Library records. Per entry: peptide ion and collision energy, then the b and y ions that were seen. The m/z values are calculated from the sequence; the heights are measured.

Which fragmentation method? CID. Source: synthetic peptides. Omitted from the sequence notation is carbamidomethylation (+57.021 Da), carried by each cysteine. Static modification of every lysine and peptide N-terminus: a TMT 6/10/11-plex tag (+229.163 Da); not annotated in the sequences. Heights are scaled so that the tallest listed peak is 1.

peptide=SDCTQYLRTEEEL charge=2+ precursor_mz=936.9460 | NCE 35
317.202 0.04 = b_1
432.229 0.39 = b_2
526.767 0.04 = y_8^2
590.796 0.04 = y_9^2
592.260 0.06 = b_3
620.277 0.01 = y_5
627.311 0.18 = b_8^2
677.835 0.09 = b_9^2
693.307 0.08 = b_4
721.335 0.04 = y_11^2
742.356 0.43 = b_10^2
776.378 0.18 = y_6
778.849 0.08 = y_12^2
806.877 0.74 = b_11^2
821.366 0.39 = b_5
871.399 1.00 = b_12^2
889.463 0.12 = y_7
984.429 0.22 = b_6
1052.526 0.11 = y_8
1097.513 0.21 = b_7
1180.584 0.05 = y_9
1281.632 0.05 = y_10
1354.662 0.01 = b_9
1441.663 0.44 = y_11
1556.690 0.06 = y_12

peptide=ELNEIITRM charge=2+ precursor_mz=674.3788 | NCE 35
359.213 0.33 = b_1
472.297 0.17 = b_2
520.291 0.08 = y_4
586.340 0.25 = b_3
599.853 1.00 = b_8^2
633.375 0.67 = y_5
715.382 0.83 = b_4
762.418 0.08 = y_6
828.466 0.75 = b_5
876.461 0.25 = y_7
941.551 0.58 = b_6
989.545 0.42 = y_8
1042.598 0.17 = b_7

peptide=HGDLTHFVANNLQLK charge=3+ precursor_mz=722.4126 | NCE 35
376.276 0.65 = y_1
377.208 0.10 = b_5^2
422.776 0.05 = y_5^2
424.251 0.05 = b_2
445.738 0.45 = b_6^2
489.360 0.80 = y_2
519.272 0.90 = b_7^2
539.278 0.35 = b_3
568.806 0.75 = b_8^2
617.418 1.00 = y_3
638.385 0.10 = y_9^2
652.362 0.10 = b_4
706.914 0.20 = y_10^2
730.502 0.40 = y_4
753.409 0.25 = b_5
757.438 0.05 = y_11^2
774.910 0.55 = b_12^2
813.980 0.25 = y_12^2
838.939 0.95 = b_13^2
844.545 0.30 = y_5
890.468 0.20 = b_6
895.481 0.75 = b_14^2
958.588 0.40 = y_6
1029.625 0.40 = y_7
1037.537 0.10 = b_7
1128.694 0.20 = y_8
1136.605 0.05 = b_8
1275.762 0.05 = y_9

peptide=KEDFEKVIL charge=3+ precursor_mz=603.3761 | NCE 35
294.218 0.02 = b_1^2
344.254 0.06 = y_3
358.739 0.08 = b_2^2
415.781 0.02 = y_5^2
416.252 1.00 = b_3^2
489.787 0.49 = b_4^2
554.308 0.20 = b_5^2
701.512 0.08 = y_4
732.937 0.08 = b_6^2
782.471 0.10 = b_7^2
830.555 0.04 = y_5
831.498 0.06 = b_3
977.623 0.27 = y_6
978.566 0.29 = b_4
1092.650 0.02 = y_7

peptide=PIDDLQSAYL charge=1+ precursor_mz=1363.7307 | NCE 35
440.307 0.09 = b_2
555.334 0.69 = b_3
670.361 1.00 = b_4
783.445 0.32 = b_5
911.504 0.57 = b_6
998.536 0.34 = b_7
1069.573 0.66 = b_8
1232.636 0.43 = b_9